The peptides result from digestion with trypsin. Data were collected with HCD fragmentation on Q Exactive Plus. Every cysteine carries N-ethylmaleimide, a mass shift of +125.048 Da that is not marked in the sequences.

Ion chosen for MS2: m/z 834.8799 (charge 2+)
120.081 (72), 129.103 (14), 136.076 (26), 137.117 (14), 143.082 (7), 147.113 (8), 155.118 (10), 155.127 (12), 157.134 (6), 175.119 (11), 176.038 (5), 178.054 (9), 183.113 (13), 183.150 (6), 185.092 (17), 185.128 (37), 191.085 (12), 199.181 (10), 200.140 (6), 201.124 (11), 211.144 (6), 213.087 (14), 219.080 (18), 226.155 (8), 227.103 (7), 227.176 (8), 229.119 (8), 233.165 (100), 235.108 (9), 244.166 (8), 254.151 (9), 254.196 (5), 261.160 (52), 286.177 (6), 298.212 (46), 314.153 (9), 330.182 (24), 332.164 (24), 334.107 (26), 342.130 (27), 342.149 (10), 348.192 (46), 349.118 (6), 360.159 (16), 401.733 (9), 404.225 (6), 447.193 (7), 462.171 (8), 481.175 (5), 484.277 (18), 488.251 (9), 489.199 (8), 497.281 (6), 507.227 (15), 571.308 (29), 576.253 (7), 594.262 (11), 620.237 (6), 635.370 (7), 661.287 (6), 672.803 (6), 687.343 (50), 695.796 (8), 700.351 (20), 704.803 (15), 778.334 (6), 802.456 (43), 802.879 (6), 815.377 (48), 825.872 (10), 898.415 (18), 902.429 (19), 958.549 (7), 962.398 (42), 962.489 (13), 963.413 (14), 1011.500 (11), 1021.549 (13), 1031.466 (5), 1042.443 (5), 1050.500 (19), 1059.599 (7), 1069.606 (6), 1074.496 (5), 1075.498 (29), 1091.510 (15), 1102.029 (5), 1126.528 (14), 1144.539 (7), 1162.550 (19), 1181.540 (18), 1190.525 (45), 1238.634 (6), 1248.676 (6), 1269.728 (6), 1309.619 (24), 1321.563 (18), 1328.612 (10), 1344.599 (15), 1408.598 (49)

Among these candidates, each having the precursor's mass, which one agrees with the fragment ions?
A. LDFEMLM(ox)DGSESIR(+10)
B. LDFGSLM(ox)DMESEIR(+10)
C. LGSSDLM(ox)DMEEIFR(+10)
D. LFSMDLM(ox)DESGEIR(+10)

Candidate D, LFSMDLM(ox)DESGEIR(+10). The number of matched b and y ions is 4 for A, 4 for B, 2 for C and 16 for D.

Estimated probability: 99%
Interpreted peaks: 120.081 = imm. F, 185.128 = y1, 191.085 = internal SM-CO, 201.124 = internal DL-CO, 219.080 = internal SM, 229.119 = internal DL, 233.165 = a2, 235.108 = internal FS, 261.160 = b2, 298.212 = y2, 330.182 = b3-H2O, 334.107 = internal SMD, 348.192 = b3, 360.159 = internal MDL, 447.193 = internal SMDL, 481.175 = internal FSMD, 484.277 = y4, 571.308 = y5, 576.253 = b5-H2O, 594.262 = b5, 661.287 = y11++, 672.803 = y12-CH4SO++, 695.796 = y12-H2O++, 700.351 = y6, 704.803 = y12++, 778.334 = y13++, 802.879 = prec-CH4SO++, 815.377 = y7, 825.872 = prec-H2O++, 898.415 = y8-CH4SO, 1011.500 = y9-CH4SO, 1075.498 = y9, 1126.528 = y10-CH4SO, 1190.525 = y10, 1321.563 = y11, 1344.599 = y12-CH4SO, 1408.598 = y12